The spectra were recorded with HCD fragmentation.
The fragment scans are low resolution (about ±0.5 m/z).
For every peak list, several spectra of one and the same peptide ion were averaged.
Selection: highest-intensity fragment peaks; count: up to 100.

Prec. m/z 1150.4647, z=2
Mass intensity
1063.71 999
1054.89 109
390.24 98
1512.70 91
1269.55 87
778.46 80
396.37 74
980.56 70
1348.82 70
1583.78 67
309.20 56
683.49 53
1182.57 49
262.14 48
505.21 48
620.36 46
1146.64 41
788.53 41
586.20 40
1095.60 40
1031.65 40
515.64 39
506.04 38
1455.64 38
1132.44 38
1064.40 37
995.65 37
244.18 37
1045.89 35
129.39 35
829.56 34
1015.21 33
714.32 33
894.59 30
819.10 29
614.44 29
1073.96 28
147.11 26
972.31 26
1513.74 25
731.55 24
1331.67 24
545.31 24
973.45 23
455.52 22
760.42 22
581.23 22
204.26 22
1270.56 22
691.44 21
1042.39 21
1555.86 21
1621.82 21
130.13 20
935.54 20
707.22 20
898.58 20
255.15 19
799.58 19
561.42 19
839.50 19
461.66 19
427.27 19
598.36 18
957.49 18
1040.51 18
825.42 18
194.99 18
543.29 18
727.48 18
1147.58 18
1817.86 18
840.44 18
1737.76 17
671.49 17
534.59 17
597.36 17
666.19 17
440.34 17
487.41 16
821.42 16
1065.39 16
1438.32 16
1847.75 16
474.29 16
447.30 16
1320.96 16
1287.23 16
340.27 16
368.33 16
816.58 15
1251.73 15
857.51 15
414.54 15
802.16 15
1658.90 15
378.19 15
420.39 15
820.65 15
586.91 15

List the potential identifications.
SSPPNSFAGWSSDSDSADDGADK
Conf.: very high, 99%

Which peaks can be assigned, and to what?
130.13 (y1-17) | 262.14 (y2) | 390.24 (y4) | 455.52 (a5) | 505.21 (y5) | 620.36 (y6) | 691.44 (y7) | 778.46 (y8) | 788.53 (b8) | 980.56 (y10) | 1015.21 (y20(2+)) | 1031.65 (b10) | 1054.89 (y21-18(2+)) | 1063.71 (y21(2+)) | 1095.60 (y11) | 1182.57 (y12) | 1269.55 (y13) | 1270.56 (y13+i) | 1455.64 (y14) | 1512.70 (y15) | 1513.74 (y15+i) | 1583.78 (y16)

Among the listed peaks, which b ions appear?
b8 and b10.